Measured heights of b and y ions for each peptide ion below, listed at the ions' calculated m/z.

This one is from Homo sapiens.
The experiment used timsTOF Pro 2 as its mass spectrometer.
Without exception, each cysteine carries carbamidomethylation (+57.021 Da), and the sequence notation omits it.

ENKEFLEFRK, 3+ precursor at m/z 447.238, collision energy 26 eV
303.214,68[y2] 372.188,79[b3] 450.282,100[y3] 484.764,21[y7^2+] 548.811,29[y8^2+] 579.325,9[y4]
648.299,23[b5] 692.409,46[y5]

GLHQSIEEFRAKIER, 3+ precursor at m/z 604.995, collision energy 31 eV
304.162,86[y2] 308.172,30[b3] 436.230,75[b4] 460.277,26[y7^2+] 524.799,44[y8^2+] 589.320,23[y9^2+]
616.378,29[y5] 636.346,21[b6] 689.378,100[y11^2+] 753.407,22[y12^2+] 819.934,15[b14^2+] 821.937,55[y13^2+]

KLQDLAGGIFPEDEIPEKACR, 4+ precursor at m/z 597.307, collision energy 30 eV
335.150,35[y2] 380.692,19[y6^2+] 406.187,43[y3] 437.234,12[y7^2+] 485.272,23[b4] 559.269,50[y9^2+]
598.356,27[b5] 623.790,45[y10^2+] 663.324,20[y5] 669.393,51[b6] 672.317,100[y11^2+] 726.414,44[b7]
745.851,84[y12^2+] 760.377,50[y6] 783.436,58[b8] 873.461,42[y7] 896.520,11[b9] 1002.504,10[y8]
1117.531,20[y9]

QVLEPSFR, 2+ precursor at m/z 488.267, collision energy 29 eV
228.134,12[b2] 409.219,12[y3] 506.272,100[y4] 635.315,15[y5] 748.399,36[y6] 847.467,22[y7]

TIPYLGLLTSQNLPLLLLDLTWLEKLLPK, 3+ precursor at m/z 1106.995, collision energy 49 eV
357.250,35[y3] 475.255,59[b4] 513.821,100[y8^2+] 645.361,59[b6] 758.445,55[b7] 840.555,15[y7]
871.529,52[b8] 1026.635,15[y8] 1066.658,67[y18^2+] 1127.682,23[y9] 1224.727,70[y21^2+] 1240.766,35[y10]
1281.270,42[y22^2+] 1355.793,15[y11] 1366.322,74[y24^2+] 1414.794,45[b13]

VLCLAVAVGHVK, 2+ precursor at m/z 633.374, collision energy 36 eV
213.160,58[b2] 373.190,72[b3] 383.240,55[y3] 440.262,48[y4] 486.274,22[b4] 539.330,44[y5]
557.312,30[b5] 610.367,46[y6] 656.380,37[b6] 709.436,100[y7] 727.417,54[b7] 780.473,48[y8]
893.557,52[y9] 1053.587,47[y10]

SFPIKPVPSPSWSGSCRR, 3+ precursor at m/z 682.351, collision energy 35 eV
235.108,84[b2] 332.160,44[b3] 477.276,14[b9^2+] 638.796,30[y11^2+] 688.330,79[y12^2+] 736.857,100[y13^2+]
800.904,53[y14^2+] 857.446,44[y15^2+] 905.973,63[y16^2+] 908.416,46[y7] 979.507,63[y17^2+]

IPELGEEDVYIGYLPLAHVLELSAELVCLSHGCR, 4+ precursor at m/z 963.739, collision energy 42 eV
340.187,42[b3] 365.177,65[y6^2+] 392.171,75[y3] 616.262,100[y5] 729.346,91[y6] 883.404,18[b8]
988.445,53[y8] 1131.080,20[y20^2+] 1187.622,24[y21^2+] 1297.665,56[y23^2+] 1315.642,91[b12] 1482.286,18[b27^2+]

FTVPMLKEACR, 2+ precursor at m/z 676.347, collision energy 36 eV
406.187,10[y3] 535.229,60[y4] 663.324,43[y5] 776.408,56[y6] 907.449,11[y7] 1004.502,100[y8]

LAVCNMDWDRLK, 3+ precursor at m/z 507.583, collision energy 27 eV
284.197,62[b3] 416.298,46[y3] 416.719,57[y6^2+] 531.325,69[y4] 539.261,38[y8^2+] 619.276,58[y9^2+]
668.810,26[y10^2+] 689.311,25[b6] 717.404,44[y5] 832.431,45[y6] 963.472,100[y7] 1077.515,25[y8]
1237.545,27[y9]

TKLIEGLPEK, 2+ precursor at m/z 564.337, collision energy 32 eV
230.150,66[b2] 343.234,40[b3] 373.208,92[y3] 456.318,77[b4] 486.292,13[y4] 543.314,100[y5]
585.361,52[b5] 672.356,61[y6] 755.466,53[b7] 785.440,51[y7] 898.524,78[y8] 1026.619,25[y9]

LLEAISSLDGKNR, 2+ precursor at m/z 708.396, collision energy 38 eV
227.175,96[b2] 356.218,47[b3] 427.255,79[b4] 474.278,100[y4] 589.305,73[y5] 702.389,14[y6]
789.421,32[y7] 876.453,53[y8] 989.537,45[y9] 1060.575,62[y10] 1127.631,29[b11] 1189.617,33[y11]

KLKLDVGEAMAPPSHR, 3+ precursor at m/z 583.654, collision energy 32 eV
297.161,51[y5^2+] 370.281,7[b3] 398.200,25[y7^2+] 477.785,8[b9^2+] 483.365,29[b4] 496.263,29[y4]
576.285,18[y11^2+] 593.315,100[y5] 598.392,15[b5] 664.353,50[y6] 690.340,21[y13^2+] 697.461,29[b6]
754.482,31[b7] 795.393,32[y7] 866.430,7[y8] 883.525,29[b8] 954.562,21[b9] 1052.494,7[y10]
1085.602,7[b10] 1156.639,23[b11]